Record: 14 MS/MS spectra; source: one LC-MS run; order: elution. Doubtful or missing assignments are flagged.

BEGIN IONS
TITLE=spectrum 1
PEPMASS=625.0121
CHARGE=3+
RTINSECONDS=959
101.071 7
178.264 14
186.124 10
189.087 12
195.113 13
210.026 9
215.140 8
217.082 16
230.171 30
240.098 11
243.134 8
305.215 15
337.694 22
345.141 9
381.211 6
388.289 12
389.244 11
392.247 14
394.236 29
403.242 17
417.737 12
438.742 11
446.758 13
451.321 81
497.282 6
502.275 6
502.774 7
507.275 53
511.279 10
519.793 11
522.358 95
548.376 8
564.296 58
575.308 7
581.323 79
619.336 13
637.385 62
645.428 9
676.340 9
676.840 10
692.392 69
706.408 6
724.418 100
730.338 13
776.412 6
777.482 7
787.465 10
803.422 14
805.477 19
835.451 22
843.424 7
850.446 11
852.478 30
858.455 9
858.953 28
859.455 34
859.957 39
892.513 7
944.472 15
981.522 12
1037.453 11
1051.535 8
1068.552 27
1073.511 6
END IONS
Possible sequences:
- SDGK(+304.21)ISEQSDAK(+304.21): 0.99
Formula: C66[13C]14H135N17[15N]4O29 | Monoisotopic mass: 1872.0086 Da | Share of listed intensity explained: 57% | Source protein: ATP synthase F(1) complex subunit alpha, mitochondrial (Atp5f1a, Q03265) | Protein positions: 528-539
Matched peaks:
y4 724.418
y2 522.358
y1 451.321
b4 692.392
y3 637.385
y5 852.478
b5-H2O++ 394.236
y7 1068.552
b4-H2O++ 337.694
y5-NH3 835.451
b5 805.477
b5++ 403.242
int(SE) 217.082
whole tag 305.215
p-NH3+++ 619.336
b6++ 446.758
y5-H2O++ 417.737
y6 981.522
int(SE-CO) 189.087
b7++ 511.279
b5-H2O 787.465
b10++ M+1 676.840
b10++ 676.340
int(SEQ) 345.141
y7-NH3 1051.535
b8++ 575.308
immonium Q 101.071
b6 892.513
b7-H2O++ M+1 502.774
a5 777.482
b7-H2O++ 502.275
y4-H2O 706.408

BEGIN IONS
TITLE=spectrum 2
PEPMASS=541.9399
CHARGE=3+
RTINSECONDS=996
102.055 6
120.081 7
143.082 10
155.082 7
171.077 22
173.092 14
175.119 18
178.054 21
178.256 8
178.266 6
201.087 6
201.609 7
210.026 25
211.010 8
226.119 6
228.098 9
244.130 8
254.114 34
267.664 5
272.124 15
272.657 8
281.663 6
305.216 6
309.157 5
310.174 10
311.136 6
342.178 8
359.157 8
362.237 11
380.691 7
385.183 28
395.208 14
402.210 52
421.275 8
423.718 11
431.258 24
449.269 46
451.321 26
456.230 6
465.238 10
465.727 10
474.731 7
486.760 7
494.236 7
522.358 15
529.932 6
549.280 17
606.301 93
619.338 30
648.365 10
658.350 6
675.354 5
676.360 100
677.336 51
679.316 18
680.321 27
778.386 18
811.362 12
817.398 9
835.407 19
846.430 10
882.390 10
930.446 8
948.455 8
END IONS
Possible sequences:
- (+304.21)-GSP(+15.99)GGP(+15.99)GTAGFP(+15.99)GGR: 0.75
- something unlisted: 0.25
Matched peaks:
b5 676.360
y6 606.301
y4 402.210
y7 677.336
b2 449.269
int(P(+15.99)GT-H2O) 254.114
b4 619.338
y4-NH3 385.183
b2-H2O 431.258
int(P(+15.99)G) 171.077
y9 835.407
y1 175.119
y8 778.386
y5 549.280
int(P(+15.99)GT) 272.124
int(TA) 173.092
b1 362.237
a5 648.365
y10-H2O++ 465.727
int(P(+15.99)G-CO) 143.082
b7 846.430
y9-H2O 817.398
int(P(+15.99)GG) 228.098
a2 421.275
y10 948.455
y10-H2O 930.446
y8-H2O++ 380.691
y11-H2O++ 494.236
y4++ 201.609
immonium F 120.081
y10++ 474.731
int(TA-H2O) 155.082
b5-H2O 658.350
int(SP(+15.99)) 201.087
whole tag 305.216

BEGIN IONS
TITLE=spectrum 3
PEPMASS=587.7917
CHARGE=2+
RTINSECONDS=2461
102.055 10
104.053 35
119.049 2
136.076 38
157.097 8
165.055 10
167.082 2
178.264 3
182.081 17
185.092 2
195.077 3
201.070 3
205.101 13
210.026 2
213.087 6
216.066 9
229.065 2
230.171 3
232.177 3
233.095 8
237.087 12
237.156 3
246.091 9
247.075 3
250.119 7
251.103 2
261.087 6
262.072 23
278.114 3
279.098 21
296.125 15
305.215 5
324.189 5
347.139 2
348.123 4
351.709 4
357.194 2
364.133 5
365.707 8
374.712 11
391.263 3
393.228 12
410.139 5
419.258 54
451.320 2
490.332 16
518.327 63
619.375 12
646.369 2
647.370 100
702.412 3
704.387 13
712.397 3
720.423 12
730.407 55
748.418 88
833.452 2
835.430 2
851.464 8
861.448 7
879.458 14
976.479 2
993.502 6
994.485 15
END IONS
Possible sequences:
- (+304.21)-NVETMNY: 0.99
Formula: C44[13C]7H80N10[15N]2O17S | Monoisotopic mass: 1173.5661 Da | Share of listed intensity explained: 75% | Source protein: Dihydrolipoyllysine-residue succinyltransferase component of 2-oxoglutarate dehydrogenase complex, mitochondrial (Dlst, Q9D2G2) | Protein positions: 335-341 | Termini: one end was not made by the enzyme
Matched peaks:
b3 647.370
b4 748.418
b2 518.327
b4-H2O 730.407
b1 419.258
immonium Y 136.076
immonium M 104.053
y2-NH3 279.098
y1 182.081
a2 490.332
y2 296.125
b5 879.458
int(TM-CO) 205.101
a4 720.423
a3 619.375
immonium E 102.055
int(MN) 246.091
a5 851.464
int(TM) 233.095
b5-H2O 861.448
b6 993.502
whole tag 305.215
y3-NH3 410.139
y2-H2O 278.114
a1 391.263
int(TMN) 347.139
b6-NH3 976.479

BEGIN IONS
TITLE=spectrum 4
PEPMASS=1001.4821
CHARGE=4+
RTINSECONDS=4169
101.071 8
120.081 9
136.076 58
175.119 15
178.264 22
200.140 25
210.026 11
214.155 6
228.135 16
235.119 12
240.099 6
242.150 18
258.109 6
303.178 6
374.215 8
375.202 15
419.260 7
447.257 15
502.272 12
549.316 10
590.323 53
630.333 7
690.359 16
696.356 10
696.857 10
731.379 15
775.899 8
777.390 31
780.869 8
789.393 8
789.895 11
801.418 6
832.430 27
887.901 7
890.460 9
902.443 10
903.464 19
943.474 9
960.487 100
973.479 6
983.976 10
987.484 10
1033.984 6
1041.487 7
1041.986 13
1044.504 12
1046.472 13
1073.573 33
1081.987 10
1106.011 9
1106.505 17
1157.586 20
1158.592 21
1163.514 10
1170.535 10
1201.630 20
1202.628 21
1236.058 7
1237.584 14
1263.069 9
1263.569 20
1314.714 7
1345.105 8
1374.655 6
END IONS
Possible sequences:
- (+304.21)-NGNPNGEGLPHWPEYDEQEGYLQIGATTQQAQR via the M+1 peak: 0.95
Formula: C167[13C]7H258N48[15N]2O59 | Monoisotopic mass: 4000.8901 Da | Share of listed intensity explained: 69% | Source protein: Carboxylesterase 1C (Ces1c, P23953) | Protein positions: 493-525
Matched peaks:
y9 960.487
immonium Y 136.076
b3 590.323
y10 1073.573
y7 832.430
b9 M+1 1158.592
y11 M+1 1202.628
y11 1201.630
b20++ M+1 1263.569
b9 1157.586
y8 903.464
int(LQ) 242.150
b17++ M+1 1106.505
y6 731.379
y1 175.119
b16++ M+1 1041.986
y4 502.272
int(PH) 235.119
b8 1044.504
b12++ M+1 789.895
b14++ 902.443
b11++ M+1 696.857
b7 987.484
b11++ 696.356
b15++ 983.976
b17++ 1106.011
b20++ 1263.069
y3 374.215
b12++ 789.393
immonium Q 101.071
b16++ 1041.487
y12 1314.714
y5 630.333
b1 419.260
int(EQ-H2O) 240.099
y2 303.178
int(LQ-CO) 214.155
b5 801.418
int(EQ) 258.109

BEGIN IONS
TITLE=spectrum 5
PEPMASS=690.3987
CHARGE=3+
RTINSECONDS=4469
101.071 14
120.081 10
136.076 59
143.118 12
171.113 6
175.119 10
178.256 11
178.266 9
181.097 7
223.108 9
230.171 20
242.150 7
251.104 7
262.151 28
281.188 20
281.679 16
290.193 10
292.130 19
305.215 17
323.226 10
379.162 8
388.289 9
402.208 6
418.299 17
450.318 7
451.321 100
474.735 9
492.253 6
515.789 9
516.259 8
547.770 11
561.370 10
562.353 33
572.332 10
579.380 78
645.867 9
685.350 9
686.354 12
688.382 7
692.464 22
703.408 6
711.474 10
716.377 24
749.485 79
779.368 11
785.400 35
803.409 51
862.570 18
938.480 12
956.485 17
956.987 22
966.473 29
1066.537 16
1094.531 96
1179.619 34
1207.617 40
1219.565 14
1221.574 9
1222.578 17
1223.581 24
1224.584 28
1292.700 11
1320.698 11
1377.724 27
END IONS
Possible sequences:
- MRVESLSYQLLGLQK(+304.21): 0.99
Formula: C86[13C]7H158N22[15N]2O26S | Monoisotopic mass: 2068.1675 Da | Share of listed intensity explained: 72% | Source protein: Lamin-B2 (Lmnb2, P21619) | Protein positions: 290-304
Matched peaks:
y1 451.321
b9 1094.531
y4 749.485
y2 579.380
immonium Y 136.076
b7 803.409
b10 1207.617
b7-H2O 785.400
a10 1179.619
y2-NH3 562.353
b8 966.473
b12 1377.724
b6 716.377
y3 692.464
int(YQ) 292.130
y5 862.570
whole tag 305.215
y2-NH3++ 281.679
a9 1066.537
immonium Q 101.071
a8 938.480
int(LG-CO) 143.118
b11 1320.698
b9++ 547.770
a11 1292.700
y2++ 290.193
y2-H2O 561.370
b8-H2O++ 474.735
int(SY-CO) 223.108
int(SYQ) 379.162
b4 516.259
int(QL) 242.150
int(SY) 251.104
a6 688.382
int(LG) 171.113
b7++ 402.208

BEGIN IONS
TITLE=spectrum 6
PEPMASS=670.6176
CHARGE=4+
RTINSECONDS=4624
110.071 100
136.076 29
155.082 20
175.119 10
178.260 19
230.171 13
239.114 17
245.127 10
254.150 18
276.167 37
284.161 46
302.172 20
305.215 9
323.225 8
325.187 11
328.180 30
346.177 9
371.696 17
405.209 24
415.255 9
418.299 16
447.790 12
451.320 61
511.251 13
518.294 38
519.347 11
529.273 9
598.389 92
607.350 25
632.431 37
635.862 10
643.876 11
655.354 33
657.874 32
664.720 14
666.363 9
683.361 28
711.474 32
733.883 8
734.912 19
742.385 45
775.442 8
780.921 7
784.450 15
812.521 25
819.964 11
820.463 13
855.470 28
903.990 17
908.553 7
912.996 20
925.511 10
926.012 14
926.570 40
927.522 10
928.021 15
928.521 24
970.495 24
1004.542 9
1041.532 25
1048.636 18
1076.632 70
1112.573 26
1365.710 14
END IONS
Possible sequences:
- (+304.21)-LTLYD(-18.01)IAHTPGVAADLSHIETR: 0.85
- something unlisted: 0.15
Formula: C114[13C]7H192N30[15N]2O36 | Monoisotopic mass: 2678.4353 Da | Share of listed intensity explained: 63% | Source protein: Malate dehydrogenase, mitochondrial (Mdh2, P08249) | Protein positions: 53-74
Matched peaks:
immonium H 110.071
b7 1076.632
y6 742.385
y4 518.294
b3 632.431
y2 276.167
y5 655.354
b9++ 657.874
y5++ 328.180
immonium Y 136.076
y7 855.470
y13++ 683.361
y10 1112.573
b8++ 607.350
y9 1041.532
y8 970.495
y3 405.209
int(PG) 155.082
b15++ 912.996
b11++ 734.912
a7 1048.636
int(PGV) 254.150
y6++ 371.696
int(HT) 239.114
b15-H2O++ 903.990
b1 418.299
b12++ 784.450
y13 1365.710
int(PGVAAD) 511.251
b13++ M+1 820.463
b2 519.347
int(PGVA) 325.187
b13++ 819.964
y1 175.119
whole tag 305.215
p-NH3++++ 666.363
b12-H2O++ 775.442
y14++ 733.883

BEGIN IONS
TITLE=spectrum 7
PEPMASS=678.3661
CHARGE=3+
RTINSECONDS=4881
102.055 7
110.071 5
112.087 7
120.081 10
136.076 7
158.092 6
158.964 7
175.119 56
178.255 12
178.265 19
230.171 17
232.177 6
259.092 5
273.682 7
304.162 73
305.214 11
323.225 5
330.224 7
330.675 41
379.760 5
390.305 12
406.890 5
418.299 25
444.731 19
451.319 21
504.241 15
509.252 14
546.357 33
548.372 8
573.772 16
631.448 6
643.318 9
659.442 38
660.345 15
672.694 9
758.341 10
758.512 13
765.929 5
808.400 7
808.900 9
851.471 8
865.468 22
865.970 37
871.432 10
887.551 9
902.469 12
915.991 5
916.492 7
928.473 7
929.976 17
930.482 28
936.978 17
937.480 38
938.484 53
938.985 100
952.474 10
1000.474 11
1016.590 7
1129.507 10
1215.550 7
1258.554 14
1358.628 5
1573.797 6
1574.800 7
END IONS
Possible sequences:
- (+304.21)-IQLVEEELDRAQ(+0.98)ER: 0.90
Formula: C80[13C]7H146N22[15N]2O31 | Monoisotopic mass: 2032.0761 Da | Share of listed intensity explained: 55%
Matched peaks:
y2 304.162
y1 175.119
y5++ 330.675
b3 659.442
b12++ M+1 865.970
b2 546.357
b1 418.299
b12++ 865.468
y7++ 444.731
y9++ 573.772
y4 504.241
y5 660.345
y8++ 509.252
y10-NH3 1258.554
b4 758.512
a1 390.305
y8-NH3 1000.474
whole tag 305.214
y7-NH3 871.432
y9-NH3 1129.507
y6-NH3 758.341
y13++ M+1 808.900
y5-NH3 643.318
p-NH3+++ 672.694
b5 887.551
b6 1016.590
immonium E 102.055
immonium R-NH3 112.087
y13++ 808.400
y1-NH3 158.092
a3 631.448
int(EE) 259.092

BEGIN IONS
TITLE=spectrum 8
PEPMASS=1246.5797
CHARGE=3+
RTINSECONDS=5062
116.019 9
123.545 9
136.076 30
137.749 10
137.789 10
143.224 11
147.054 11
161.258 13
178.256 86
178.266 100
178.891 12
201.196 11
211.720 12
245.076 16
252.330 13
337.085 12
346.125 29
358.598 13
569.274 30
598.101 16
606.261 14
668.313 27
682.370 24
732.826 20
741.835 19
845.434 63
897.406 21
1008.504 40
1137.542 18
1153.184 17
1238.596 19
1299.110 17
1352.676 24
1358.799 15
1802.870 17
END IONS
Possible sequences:
- (+304.21)-VYDYYETDEM(+15.99)AFAEYSSPC(+57.02)STDK(+304.21)QNV via the M+1 peak: 0.60
- something unlisted: 0.40
Matched peaks:
b4 845.434
b5 1008.504
immonium Y 136.076
int(ETD) 346.125
b3 682.370
y9 1352.676
b7 1238.596
b6 1137.542

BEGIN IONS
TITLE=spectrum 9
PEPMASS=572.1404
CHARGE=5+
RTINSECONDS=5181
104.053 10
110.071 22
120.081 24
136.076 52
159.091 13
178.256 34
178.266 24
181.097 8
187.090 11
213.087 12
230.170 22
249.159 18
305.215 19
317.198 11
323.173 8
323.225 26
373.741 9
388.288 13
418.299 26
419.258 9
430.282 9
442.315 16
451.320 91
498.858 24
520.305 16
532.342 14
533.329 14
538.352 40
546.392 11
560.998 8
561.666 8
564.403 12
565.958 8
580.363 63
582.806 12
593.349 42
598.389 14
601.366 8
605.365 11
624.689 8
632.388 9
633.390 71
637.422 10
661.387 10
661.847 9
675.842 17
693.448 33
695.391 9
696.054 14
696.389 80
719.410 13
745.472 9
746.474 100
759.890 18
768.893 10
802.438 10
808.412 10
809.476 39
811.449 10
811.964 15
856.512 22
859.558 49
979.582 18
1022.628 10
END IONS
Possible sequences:
- (+304.21)-LYDILGVPPGASENELK(+304.21)K(+304.21) via the M+1 peak: 0.70
- (+304.21)-LYDILGVPPGASEN(+0.98)ELK(+304.21)K(+304.21): 0.05
- something unlisted: 0.25
Either deamidation, or the instrument picked a heavier isotope.
Matched peaks for the leading candidate:
y1 451.320
b3 696.389
immonium Y 136.076
y11+++ 593.349
b4 809.476
b1 418.299
y3++ 498.858
whole tag 305.215
b6 979.582
y2++ 442.315
int(PPGA) 323.173
y10+++ 560.998

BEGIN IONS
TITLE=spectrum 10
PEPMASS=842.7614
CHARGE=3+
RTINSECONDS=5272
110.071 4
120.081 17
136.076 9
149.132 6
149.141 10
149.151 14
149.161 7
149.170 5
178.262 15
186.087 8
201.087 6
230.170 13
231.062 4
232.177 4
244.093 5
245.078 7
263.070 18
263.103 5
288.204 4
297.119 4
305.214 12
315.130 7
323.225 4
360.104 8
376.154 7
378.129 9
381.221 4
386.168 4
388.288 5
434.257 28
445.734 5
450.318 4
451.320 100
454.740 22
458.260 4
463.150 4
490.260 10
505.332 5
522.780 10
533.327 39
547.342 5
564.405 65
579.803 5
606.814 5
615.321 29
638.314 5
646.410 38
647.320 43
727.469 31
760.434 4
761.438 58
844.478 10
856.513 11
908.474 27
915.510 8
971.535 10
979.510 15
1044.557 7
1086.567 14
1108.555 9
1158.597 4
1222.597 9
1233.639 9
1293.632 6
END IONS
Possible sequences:
- (+304.21)-EVLDM(+15.99)AENAFDDEYLK(+304.21): 0.99
Formula: C99[13C]14H174N20[15N]4O38S | Monoisotopic mass: 2525.2493 Da | Share of listed intensity explained: 72% | Source protein: Ecto-ADP-ribosyltransferase 3 (Art3, Q8R2G4) | Protein positions: 27-42 | Termini: one end was not made by the enzyme
Matched peaks:
y1 451.320
y2 564.405
b4 761.438
b2 533.327
b3 646.410
y3 727.469
b1 434.257
b5 908.474
int(DM(+15.99)) 263.070
immonium F 120.081
b6 979.510
y6 1086.567
whole tag 305.214
y4 856.513
b5-CH4SO 844.478
y5 971.535
immonium Y 136.076
int(FDD) 378.129
b8 1222.597
b7 1108.555
y7 1233.639
b6-CH4SO 915.510
int(DDE) 360.104
int(NA) 186.087
int(AEN) 315.130
int(DE) 245.078
int(LDM(+15.99)) 376.154
b7-CH4SO 1044.557
b9 1293.632
int(AE) 201.087
a2 505.332
int(FD) 263.103
int(EN) 244.093
int(AEN-H2O) 297.119
int(AENA) 386.168
int(DM(+15.99)AE) 463.150
int(DD) 231.062
b8-CH4SO 1158.597

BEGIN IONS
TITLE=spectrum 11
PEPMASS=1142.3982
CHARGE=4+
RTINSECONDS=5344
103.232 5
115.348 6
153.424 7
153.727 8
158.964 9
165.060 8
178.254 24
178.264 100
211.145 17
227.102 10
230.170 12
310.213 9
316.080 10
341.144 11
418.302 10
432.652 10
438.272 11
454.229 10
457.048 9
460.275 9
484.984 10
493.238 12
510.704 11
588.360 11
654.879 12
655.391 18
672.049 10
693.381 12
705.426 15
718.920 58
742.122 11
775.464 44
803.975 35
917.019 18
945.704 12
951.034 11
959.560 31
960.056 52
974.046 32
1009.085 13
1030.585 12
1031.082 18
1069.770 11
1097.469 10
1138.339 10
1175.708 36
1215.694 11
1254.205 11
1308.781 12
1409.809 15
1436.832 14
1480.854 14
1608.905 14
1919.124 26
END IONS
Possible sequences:
- (+304.21)-IK(+304.21)QESNQIGPEGGILSSTTVPLVQASFPEGALTK(+304.21)R via the M+1 peak: 0.65
- (+304.21)-IK(+304.21)QESNQIGPEGGILSSTTVPLVQ(+0.98)ASFPEGALTK(+304.21)R: 0.20
Either deamidation, or the instrument picked a heavier isotope.
Source protein: Ankyrin-3 (Ank3, G5E8K5) | Protein positions: 1141-1175
Matched peaks for the leading candidate:
b7++ 718.920
y15++ M+1 960.056
b8++ 775.464
y8 1175.708
b9++ 803.975
b13++ 974.046
y15++ 959.560
b14++ M+1 1031.082
b11++ 917.019
int(PL) 211.145
y10 1409.809
y12 1608.905
b7 1436.832
y11 1480.854
y16++ 1009.085
b14++ 1030.585
b6 1308.781
int(GPEG) 341.144
int(PLVQ) 438.272
y8++ 588.360
b18-H2O++ 1215.694
y15-NH3++ 951.034
int(PE) 227.102
b1 418.302
int(PEGGI) 454.229
int(VPL) 310.213

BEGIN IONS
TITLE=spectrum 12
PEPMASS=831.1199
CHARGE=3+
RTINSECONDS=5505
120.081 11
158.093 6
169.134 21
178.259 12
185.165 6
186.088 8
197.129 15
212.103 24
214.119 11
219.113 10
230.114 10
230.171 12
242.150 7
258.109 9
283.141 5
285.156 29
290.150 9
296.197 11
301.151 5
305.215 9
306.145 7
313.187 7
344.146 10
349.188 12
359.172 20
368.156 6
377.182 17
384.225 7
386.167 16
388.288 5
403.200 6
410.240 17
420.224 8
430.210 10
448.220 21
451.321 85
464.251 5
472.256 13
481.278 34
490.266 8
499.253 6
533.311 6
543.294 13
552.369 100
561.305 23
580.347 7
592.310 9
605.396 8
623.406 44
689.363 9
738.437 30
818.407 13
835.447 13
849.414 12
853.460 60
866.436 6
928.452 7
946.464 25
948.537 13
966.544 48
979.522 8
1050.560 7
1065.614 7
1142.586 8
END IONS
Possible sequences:
- ASAFALQEQPVVNAVIDDATK(+304.21): 0.99
Formula: C104[13C]7H180N26[15N]2O36 | Monoisotopic mass: 2490.3291 Da | Share of listed intensity explained: 88% | Source protein: Dihydrolipoyllysine-residue succinyltransferase component of 2-oxoglutarate dehydrogenase complex, mitochondrial (Dlst, Q9D2G2) | Protein positions: 288-308
Matched peaks:
y2 552.369
y1 451.321
y5 853.460
y6 966.544
y3 623.406
int(PVVNA) 481.278
y4 738.437
int(VNA) 285.156
b9 946.464
b3-H2O 212.103
b6 561.305
b5 448.220
int(PV-CO) 169.134
b4-H2O 359.172
b4 377.182
int(PVVN) 410.240
int(QEQ) 386.167
int(PV) 197.129
y5-H2O 835.447
b6-H2O 543.294
y6-H2O 948.537
b8 818.407
a4 349.188
int(PVV) 296.197
int(VN) 214.119
immonium F 120.081
int(AF) 219.113
b5-H2O 430.210
b3 230.114
int(IDD) 344.146
b7 689.363
int(QE) 258.109
whole tag 305.215
int(AFA) 290.150
b11 1142.586
int(NA) 186.088
a5 420.224
y3-H2O 605.396
int(LQ) 242.150
y7 1065.614
int(PVVNAV) 580.347
b9-H2O 928.452
int(SAF) 306.145
int(VVNA) 384.225
int(ALQ) 313.187
int(QEQ-H2O) 368.156
int(NA-CO) 158.093
y7++ 533.311
int(LQEQ) 499.253

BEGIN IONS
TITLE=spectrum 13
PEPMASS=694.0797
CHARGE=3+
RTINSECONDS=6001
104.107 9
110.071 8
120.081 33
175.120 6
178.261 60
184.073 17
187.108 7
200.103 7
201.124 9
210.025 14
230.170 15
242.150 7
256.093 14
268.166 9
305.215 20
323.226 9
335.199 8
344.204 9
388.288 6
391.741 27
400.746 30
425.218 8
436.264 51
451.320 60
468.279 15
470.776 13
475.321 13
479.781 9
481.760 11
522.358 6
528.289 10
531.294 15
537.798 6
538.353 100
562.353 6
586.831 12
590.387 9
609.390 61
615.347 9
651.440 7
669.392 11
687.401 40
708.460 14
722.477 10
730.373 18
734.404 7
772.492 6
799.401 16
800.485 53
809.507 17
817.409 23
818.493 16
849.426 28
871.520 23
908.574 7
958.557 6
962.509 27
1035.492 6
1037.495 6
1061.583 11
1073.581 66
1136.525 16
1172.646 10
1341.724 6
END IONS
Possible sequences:
- (+304.21)-GLET(-18.01)IASDVVSLASK(+304.21): 0.45
- (+304.21)-GLE(-18.01)TIASDVVSLASK(+304.21): 0.45
The fragments leave the site open.
Source protein: Dihydrolipoyllysine-residue acetyltransferase component of pyruvate dehydrogenase complex, mitochondrial (Dlat, Q8BMF4) | Protein positions: 528-542
Matched peaks for the leading candidate:
y2 538.353
b8 1073.581
y3 609.390
y1 451.320
b5 800.485
b4 687.401
b6 871.520
whole tag 305.215
y5 809.507
b2 475.321
b4-H2O 669.392
y4 722.477
b9 1172.646
int(T(-18.01)IA) 268.166
int(SL) 201.124
y6 908.574
int(VS) 187.108
b7 958.557
a5 772.492

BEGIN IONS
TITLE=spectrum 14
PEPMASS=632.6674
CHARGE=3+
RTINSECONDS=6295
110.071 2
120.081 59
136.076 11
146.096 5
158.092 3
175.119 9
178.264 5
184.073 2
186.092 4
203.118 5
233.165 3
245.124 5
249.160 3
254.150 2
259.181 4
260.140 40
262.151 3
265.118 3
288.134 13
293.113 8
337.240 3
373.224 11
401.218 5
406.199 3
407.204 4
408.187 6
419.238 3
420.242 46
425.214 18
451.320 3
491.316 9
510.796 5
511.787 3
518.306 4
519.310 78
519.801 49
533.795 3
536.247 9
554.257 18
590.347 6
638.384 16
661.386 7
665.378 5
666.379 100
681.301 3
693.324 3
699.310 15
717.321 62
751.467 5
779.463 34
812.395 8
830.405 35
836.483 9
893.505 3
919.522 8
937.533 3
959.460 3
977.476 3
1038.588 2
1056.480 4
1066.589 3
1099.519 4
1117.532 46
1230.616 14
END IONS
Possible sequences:
- (+304.21)-DVFLGT(-18.01)FLYEYSR: 0.80
- something unlisted: 0.20
Matched peaks:
b3 666.379
b2 519.310
y5 717.321
immonium F 120.081
b1 420.242
y9 1117.532
y6 830.405
b4 779.463
y3 425.214
y4 554.257
a3 638.384
y5-H2O 699.310
y10 1230.616
int(GT(-18.01)F) 288.134
immonium Y 136.076
a2 491.316
y4-H2O 536.247
y1 175.119
b5 836.483
y6-H2O 812.395
int(YE) 293.113
b6 919.522
y3-NH3 408.187
y2-NH3 245.124
a4 751.467
int(FLGT(-18.01)) 401.218
y9-H2O 1099.519
y3-H2O 407.204
y2 262.151
y7-H2O 959.460
y7 977.476
int(YE-CO) 265.118
b7 1066.589
int(LYE) 406.199
y1-NH3 158.092
a7 1038.588
int(LGT(-18.01)) 254.150

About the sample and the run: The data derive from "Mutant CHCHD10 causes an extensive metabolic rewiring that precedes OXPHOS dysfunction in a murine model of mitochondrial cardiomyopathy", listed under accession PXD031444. The biological material was derived from Mus musculus. Sample details: material: heart. Protease: trypsin. The peptide ions were fragmented by HCD; the mass spectrometer was Orbitrap Fusion Lumos.